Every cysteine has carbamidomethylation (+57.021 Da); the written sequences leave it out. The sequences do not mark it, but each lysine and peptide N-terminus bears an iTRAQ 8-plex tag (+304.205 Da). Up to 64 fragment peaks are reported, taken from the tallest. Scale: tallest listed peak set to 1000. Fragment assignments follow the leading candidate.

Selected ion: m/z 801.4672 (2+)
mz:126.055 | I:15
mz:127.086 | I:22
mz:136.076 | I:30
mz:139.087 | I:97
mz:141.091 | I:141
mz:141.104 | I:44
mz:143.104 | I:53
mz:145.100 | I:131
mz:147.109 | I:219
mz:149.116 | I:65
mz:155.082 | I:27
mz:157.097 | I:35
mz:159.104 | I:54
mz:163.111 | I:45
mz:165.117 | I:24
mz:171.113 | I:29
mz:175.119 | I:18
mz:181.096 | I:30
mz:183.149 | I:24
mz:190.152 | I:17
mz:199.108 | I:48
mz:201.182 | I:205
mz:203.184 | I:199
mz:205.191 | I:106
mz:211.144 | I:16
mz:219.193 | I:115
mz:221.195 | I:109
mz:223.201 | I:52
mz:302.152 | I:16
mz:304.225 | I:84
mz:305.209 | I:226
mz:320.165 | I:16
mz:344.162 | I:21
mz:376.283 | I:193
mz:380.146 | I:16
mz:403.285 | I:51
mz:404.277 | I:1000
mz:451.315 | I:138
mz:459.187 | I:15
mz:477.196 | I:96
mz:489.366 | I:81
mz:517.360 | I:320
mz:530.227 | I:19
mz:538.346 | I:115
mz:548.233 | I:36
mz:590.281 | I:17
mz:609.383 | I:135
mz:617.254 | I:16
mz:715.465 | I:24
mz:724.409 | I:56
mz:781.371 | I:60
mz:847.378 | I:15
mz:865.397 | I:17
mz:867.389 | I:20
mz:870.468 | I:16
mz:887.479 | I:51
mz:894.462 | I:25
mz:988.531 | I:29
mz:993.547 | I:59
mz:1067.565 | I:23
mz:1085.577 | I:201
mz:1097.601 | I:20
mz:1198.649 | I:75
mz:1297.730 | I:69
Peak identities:
y1 +K: 451.32
y2 +S: 538.35
y3 +A: 609.38
y4 +D: 724.41
y5 +Y: 887.48
y6 +T: 988.53
y7 +P: 1085.58
y8 +L: 1198.65
b1 +V: 404.28
b2 +L: 517.36
b4 +PT: 715.47
b6 +YD: 993.55
y7-H2O: 1067.57
a1: 376.28
a2: 489.37
int(PT-CO): 171.11
int(PT-H2O): 181.10
int(LP-CO): 183.15
int(PT): 199.11
int(LP): 211.14
int(TYD): 380.15
int(PTYD): 477.20
int(PTYDA): 548.23
imm(Y): 136.08
tag ion: 305.21
Call: VLPTYDASK, almost certain, 99%
Matched intensity: 57%; Backbone bonds with an ion: 8 of 8; Neutral mass: 1600.920 Da; Order not shown by the fragments: none

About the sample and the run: Organism: Capra hircus. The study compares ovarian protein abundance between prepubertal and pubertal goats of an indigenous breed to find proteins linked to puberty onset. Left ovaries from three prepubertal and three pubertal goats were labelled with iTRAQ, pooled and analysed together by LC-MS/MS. Experimental condition: strain: Anhui white goat; material: ovary; itraq mix: prepubertal and pubertal ovaries. Proteolysis was carried out with trypsin. The experiment used Q Exactive HF as its mass spectrometer.